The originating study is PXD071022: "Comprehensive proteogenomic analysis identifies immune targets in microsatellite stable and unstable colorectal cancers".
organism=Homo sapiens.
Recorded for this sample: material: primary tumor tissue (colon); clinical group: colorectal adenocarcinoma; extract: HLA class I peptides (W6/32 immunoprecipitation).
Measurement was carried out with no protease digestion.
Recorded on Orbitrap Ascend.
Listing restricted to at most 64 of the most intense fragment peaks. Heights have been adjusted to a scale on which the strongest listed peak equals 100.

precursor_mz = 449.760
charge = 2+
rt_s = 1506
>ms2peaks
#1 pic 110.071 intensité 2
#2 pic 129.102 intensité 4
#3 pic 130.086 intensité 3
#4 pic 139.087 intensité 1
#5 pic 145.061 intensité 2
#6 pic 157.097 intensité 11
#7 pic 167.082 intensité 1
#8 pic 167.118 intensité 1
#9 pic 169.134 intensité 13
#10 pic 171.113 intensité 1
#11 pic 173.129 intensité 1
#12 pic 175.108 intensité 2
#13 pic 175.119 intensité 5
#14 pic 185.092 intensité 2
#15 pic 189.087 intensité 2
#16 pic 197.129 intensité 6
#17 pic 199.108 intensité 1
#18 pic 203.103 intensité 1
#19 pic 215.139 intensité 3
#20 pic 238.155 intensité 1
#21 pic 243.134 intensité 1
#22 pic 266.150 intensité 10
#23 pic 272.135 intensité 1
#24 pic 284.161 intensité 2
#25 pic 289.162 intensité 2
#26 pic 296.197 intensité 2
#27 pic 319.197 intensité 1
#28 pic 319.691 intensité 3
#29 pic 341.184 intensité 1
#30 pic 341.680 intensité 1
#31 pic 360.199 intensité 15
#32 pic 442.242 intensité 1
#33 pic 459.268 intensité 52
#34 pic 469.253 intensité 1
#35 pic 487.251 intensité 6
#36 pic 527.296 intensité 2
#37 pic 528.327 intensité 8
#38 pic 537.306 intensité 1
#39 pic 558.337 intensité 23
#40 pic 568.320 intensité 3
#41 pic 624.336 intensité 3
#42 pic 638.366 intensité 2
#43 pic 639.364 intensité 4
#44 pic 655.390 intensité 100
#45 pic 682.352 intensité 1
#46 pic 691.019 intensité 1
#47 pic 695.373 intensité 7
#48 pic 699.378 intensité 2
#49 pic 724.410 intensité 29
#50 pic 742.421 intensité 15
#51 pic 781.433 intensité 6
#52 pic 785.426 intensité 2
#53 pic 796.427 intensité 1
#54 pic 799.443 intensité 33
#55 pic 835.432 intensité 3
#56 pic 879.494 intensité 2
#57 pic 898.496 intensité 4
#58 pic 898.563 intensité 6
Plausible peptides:
#1 VGSPVVANR, 99%
Modifications: none
Formula: C38H67N13O12
Theoretical neutral mass: 897.5032 Da
Explained intensity: 74%
Cleavages seen: 8 of 8
Source protein: Neurotrophin-3 (NTF3, P20783)
Residues: 124-132
Taxon: Homo sapiens
Neutral mass: 897.505 Da
Order taken from the database: none
Peaks accounted for:
  175.119 y1
  289.162 y2
  360.199 y3
  459.268 y4
  558.337 y5
  655.390 y6
  742.421 y7
  799.443 y8
  157.097 b2
  341.184 b4
  272.135 y2-NH3
  442.242 y4-NH3
  638.366 y6-NH3
  781.433 y8-H2O
  139.087 b2-H2O
  129.102 a2
  145.061 int(GS)
  167.082 int(SP-H2O)
  169.134 int(PV-CO)
  171.113 int(VA)
  185.092 int(SP)
  197.129 int(PV)
  266.150 int(SPV-H2O)
  284.161 int(SPV)
  296.197 int(PVV)
Probably co-isolated: TTASFAATK [z=2] - b2 203.103, y3 319.197, y5 537.306, y6 624.336, y7 695.373, y8 796.427